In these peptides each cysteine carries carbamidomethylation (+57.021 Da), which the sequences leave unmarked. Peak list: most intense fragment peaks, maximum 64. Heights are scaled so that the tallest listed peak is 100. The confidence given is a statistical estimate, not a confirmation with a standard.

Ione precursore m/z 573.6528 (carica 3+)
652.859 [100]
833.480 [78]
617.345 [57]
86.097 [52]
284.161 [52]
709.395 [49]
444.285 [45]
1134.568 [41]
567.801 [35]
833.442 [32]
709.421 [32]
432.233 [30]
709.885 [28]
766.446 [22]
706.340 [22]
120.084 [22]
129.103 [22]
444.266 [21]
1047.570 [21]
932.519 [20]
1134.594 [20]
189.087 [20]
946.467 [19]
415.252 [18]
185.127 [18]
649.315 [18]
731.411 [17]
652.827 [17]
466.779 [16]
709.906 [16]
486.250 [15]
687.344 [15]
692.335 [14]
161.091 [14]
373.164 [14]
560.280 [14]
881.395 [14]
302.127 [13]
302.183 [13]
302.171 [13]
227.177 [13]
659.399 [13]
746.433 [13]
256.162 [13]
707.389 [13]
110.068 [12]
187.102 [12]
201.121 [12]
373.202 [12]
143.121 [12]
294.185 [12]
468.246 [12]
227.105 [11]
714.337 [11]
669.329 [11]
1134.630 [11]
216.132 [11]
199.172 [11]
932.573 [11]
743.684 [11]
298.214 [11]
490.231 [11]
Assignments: 444.285 (y4) | 659.399 (y6) | 746.433 (y7) | 833.480 (y8) | 466.779 (y9++) | 1047.570 (y10) | 1134.594 (y11) | 567.801 (y11++) | 617.345 (y12++) | 652.859 (y13++) | 709.395 (y14++) | 189.087 (b2) | 302.171 (b3) | 415.252 (b4) | 129.103 (y1-H2O) | 284.161 (b3-H2O) | 161.091 (a2) | 185.127 (int(LA)) | 201.121 (int(SI)) | 227.177 (int(IL)) | 298.214 (int(ILA)) | 86.097 (immonium L/I)
Proposed sequence: TSILAVSDVSSSKPSIK
Probability: 99%
Modifications: none
Calculated mass: 1717.9462 Da
Error: -5.6 ppm
Bond coverage: 11 of 16
Protein's organism: Homo sapiens
Order taken from the database: T1-S2, S12-K13, P14-K17

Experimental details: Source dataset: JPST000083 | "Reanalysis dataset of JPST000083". Organism of origin: Homo sapiens. Sample details: strain: 414C2 induced pluripotent stem cell line; material: cells. Enzyme used for proteolysis: trypsin. Instrument of acquisition: TripleTOF 5600.